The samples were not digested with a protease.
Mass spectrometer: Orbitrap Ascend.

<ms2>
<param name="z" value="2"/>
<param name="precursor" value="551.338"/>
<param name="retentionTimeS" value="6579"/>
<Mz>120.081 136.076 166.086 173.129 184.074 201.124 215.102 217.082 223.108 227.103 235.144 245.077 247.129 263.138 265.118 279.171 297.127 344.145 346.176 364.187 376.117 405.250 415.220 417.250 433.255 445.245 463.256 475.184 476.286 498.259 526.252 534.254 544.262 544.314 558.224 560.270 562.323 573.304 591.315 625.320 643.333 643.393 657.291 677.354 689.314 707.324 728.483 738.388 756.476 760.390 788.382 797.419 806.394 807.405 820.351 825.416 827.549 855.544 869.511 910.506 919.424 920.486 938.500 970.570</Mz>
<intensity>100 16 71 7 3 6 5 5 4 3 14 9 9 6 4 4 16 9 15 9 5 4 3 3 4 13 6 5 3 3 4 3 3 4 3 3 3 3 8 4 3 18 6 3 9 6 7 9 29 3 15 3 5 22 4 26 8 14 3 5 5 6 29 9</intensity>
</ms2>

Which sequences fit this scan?
RYIPLIVDI 0.98

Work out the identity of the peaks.
| m/z | ion |
|---|---|
| 756.476 | b(6) |
| 643.393 | b(5) |
| 136.076 | Imm-Y |
| 855.544 | b(7) |
| 247.129 | y(2) |
| 970.570 | b(8) |
| 827.549 | a(7) |
| 728.483 | a(6) |
| 433.255 | b(3) |
Apparently also in the isolation window: VYTVVDEMF [z=2] - y(1) 166.086, b(2) 263.138, y(2) 297.127, b(3) 364.187, b(4) 463.256, b(5) 562.323, b(6) 677.354, b(7) 806.394